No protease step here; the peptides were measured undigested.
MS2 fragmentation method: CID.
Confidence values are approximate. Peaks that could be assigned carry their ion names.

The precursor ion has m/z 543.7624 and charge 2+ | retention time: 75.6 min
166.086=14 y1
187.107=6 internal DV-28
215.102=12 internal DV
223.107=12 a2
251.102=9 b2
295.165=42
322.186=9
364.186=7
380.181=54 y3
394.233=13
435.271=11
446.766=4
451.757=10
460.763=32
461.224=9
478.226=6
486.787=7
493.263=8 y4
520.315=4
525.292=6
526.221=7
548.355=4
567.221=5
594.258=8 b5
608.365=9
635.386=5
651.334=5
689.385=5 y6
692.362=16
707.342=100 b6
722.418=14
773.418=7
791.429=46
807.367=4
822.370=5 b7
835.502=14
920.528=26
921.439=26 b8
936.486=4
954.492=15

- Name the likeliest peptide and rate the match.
  1. SYM[+15.9949]PVIDVF (99%)
Looks chimeric with: SYVQTLVYI/2 at m/z 543.30, with y2 (295.17), y3 (394.23), b4 (478.23), y5 (608.37), b6 (692.36), b7 (791.43), b8 (954.49)